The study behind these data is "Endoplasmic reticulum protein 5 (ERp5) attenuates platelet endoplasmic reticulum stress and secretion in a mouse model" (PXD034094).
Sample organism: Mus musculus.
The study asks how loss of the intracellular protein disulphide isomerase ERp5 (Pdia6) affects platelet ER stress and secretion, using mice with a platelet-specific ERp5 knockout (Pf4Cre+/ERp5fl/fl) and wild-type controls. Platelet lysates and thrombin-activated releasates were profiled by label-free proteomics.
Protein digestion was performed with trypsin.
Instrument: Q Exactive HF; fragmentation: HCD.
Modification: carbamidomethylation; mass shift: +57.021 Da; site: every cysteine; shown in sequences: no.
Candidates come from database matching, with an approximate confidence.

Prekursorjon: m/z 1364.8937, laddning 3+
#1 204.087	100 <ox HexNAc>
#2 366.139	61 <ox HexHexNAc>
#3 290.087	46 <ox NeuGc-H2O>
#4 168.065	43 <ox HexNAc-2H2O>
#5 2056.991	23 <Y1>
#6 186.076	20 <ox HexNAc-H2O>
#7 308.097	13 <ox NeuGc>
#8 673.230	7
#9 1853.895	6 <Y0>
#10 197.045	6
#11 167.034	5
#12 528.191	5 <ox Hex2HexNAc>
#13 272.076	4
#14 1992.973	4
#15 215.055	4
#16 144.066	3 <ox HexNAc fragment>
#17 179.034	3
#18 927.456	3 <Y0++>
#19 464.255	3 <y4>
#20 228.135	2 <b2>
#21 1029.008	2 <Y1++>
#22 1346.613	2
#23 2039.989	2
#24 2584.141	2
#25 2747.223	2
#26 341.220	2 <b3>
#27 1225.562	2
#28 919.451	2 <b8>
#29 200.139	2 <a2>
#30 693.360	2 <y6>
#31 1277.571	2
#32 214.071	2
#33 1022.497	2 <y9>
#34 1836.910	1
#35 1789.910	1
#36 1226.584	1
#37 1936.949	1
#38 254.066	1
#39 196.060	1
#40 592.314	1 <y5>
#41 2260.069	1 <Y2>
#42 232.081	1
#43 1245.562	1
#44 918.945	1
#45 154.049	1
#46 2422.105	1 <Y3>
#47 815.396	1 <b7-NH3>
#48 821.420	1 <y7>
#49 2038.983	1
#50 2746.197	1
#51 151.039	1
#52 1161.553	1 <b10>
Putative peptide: NLINDYVSN(HexNAc4Hex5NeuGc2)QTQGM(ox)IK at M+2 - probable, 90%
Observed mass: 4091.659 Da (M+2 peak)
Stretches of unproven order: N1-L2, N4-V7, G13-K16